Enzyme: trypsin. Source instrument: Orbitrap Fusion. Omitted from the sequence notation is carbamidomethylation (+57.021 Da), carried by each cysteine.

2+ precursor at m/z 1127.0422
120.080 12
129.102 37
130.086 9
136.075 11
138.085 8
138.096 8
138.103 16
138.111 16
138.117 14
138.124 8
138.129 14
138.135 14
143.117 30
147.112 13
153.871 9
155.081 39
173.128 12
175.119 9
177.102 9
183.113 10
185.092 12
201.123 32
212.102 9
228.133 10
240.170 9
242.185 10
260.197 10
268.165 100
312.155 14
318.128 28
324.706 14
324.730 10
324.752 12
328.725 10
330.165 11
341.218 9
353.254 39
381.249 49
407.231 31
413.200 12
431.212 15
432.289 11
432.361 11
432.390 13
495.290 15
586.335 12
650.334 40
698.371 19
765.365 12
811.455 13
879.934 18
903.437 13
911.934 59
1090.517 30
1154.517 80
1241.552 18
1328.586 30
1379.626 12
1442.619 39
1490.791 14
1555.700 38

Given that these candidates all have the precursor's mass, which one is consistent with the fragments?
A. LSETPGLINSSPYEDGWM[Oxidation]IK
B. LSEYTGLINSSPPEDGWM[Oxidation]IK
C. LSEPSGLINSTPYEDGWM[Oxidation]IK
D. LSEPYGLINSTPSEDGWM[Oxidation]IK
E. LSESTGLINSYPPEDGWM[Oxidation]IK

Select A (LSETPGLINSSPYEDGWM[Oxidation]IK).

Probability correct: 99%
Fragment assignments: y1-H2O at 129.102 | y1-NH3 at 130.086 | imm Y at 136.075 | y1 at 147.112 | int PG at 155.081 | a2 at 173.128 | b2-H2O at 183.113 | int SP at 185.092 | b2 at 201.123 | int IN at 228.133 | y2-H2O at 242.185 | y2 at 260.197 | int PGL at 268.165 | b3-H2O at 312.155 | int SET at 318.128 | b3 at 330.165 | int LIN at 341.218 | int PGLI at 381.249 | y3 at 407.231 | b4-H2O at 413.200 | b4 at 431.212 | int PGLIN at 495.290 | y5-CH4SO at 586.335 | y5 at 650.334 | b7 at 698.371 | y6 at 765.365 | b8 at 811.455 | y16-CH4SO^2 at 879.934 | y16-NH3^2 at 903.437 | y16^2 at 911.934 | y9-CH4SO at 1090.517 | y9 at 1154.517 | y10 at 1241.552 | y11 at 1328.586 | y12 at 1442.619 | y13 at 1555.700